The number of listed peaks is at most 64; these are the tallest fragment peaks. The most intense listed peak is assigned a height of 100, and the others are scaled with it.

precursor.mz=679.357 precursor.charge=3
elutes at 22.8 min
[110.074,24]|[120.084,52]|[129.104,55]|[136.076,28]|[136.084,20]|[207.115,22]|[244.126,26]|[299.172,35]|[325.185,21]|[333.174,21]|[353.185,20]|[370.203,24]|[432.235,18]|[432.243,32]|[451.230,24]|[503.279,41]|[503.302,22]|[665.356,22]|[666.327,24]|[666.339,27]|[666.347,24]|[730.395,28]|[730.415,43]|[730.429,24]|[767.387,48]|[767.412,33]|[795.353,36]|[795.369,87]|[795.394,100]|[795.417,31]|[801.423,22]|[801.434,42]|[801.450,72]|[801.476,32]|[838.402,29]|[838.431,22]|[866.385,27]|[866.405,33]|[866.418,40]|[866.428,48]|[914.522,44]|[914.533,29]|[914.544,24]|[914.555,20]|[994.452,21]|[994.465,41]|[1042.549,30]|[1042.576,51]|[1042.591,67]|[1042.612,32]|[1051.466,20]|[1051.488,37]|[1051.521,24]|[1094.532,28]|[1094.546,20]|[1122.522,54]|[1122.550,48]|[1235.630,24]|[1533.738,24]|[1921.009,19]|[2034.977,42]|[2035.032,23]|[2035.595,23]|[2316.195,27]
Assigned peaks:
| m/z | ion |
|---|---|
| 795.369 | b7 |
| 801.450 | y8 |
| 1042.591 | y11 |
| 1122.522 | b11 |
| 767.387 | b15²⁺ |
| 730.415 | y7 |
| 994.465 | b9 |
| 503.279 | y5 |
| 866.418 | b8 |
| 1051.488 | b10 |
| 299.172 | int. LAN |
| 432.243 | y4 |
| 914.533 | y9 |
| 1094.532 | a11 |
| 666.339 | b6 |
| 1235.630 | b12 |
| 838.431 | y17²⁺ |
| 333.174 | y3 |
| 432.235 | b4 |
Best match: GRFASFEAQGALANIAVDKA (near certain, 99%)
Elemental formula: C90H142N26O28
Theoretical neutral mass: 2035.0487 Da
Matched intensity: 36%
Backbone bonds with an ion: 13 of 19
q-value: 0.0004
Source protein: HLA class II histocompatibility antigen, DR alpha chain (HLA-DRA, P01903)
Taxon: Homo sapiens
Precursor neutral mass: 2035.049 Da
Stretches of unproven order: G1-F3, S5-F6, N14-I15, D18-A20

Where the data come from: Taxon: Homo sapiens. Recorded for this sample: run type: fraction series; strain: IHW09090; material: HLA-homozygous B lymphoblastoid cells; medium: RPMI with 15% fetal bovine serum and sodium pyruvate; extract: HLA-DQ-bound peptides (SPVL3 antibody affinity eluate); fraction: RP-HPLC fraction 23. The spectra come from peptides that were not subjected to protease digestion. The measurements were made on TripleTOF 5600.